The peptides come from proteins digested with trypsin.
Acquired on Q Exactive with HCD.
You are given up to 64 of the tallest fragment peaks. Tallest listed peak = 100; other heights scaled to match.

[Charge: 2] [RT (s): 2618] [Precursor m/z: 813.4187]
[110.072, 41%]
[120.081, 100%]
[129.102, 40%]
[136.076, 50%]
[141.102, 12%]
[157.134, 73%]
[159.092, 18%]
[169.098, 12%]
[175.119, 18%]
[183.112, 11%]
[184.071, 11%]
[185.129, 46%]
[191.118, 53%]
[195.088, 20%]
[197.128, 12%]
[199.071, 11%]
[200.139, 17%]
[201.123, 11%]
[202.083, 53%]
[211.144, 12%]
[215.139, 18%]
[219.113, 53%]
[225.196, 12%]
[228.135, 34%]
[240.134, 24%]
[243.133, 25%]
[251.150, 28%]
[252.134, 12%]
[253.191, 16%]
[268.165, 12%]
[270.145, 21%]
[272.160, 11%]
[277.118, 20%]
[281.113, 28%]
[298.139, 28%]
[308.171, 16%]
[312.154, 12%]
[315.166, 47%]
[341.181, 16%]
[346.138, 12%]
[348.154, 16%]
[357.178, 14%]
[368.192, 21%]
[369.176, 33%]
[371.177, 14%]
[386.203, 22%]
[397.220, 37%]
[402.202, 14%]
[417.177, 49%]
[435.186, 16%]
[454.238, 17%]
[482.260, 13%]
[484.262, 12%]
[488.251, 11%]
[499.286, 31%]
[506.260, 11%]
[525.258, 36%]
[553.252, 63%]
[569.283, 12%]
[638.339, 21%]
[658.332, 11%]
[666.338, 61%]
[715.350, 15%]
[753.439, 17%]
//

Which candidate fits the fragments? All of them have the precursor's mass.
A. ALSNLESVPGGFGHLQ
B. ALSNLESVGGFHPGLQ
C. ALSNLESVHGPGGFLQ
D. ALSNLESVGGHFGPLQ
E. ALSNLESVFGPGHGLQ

A
Matched b and y ion counts: 8 for A, 5 for B, 5 for C, 5 for D and 6 for E.

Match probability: 0.99
Peak annotations:
H immonium 110.072
F immonium 120.081
a2+ 157.134
b2+ 185.129
y2-NH3+ 243.133
b3+ 272.160
internal GHL 308.171
internal LSN 315.166
internal SVPG 341.181
internal NLE 357.178
b4-H2O+ 368.192
b4-NH3+ 369.176
b4+ 386.203
y3+ 397.220
y4+ 454.238
b5-NH3+ 482.260
b5+ 499.286
internal PGGFGH 553.252
y6+ 658.332
b7+ 715.350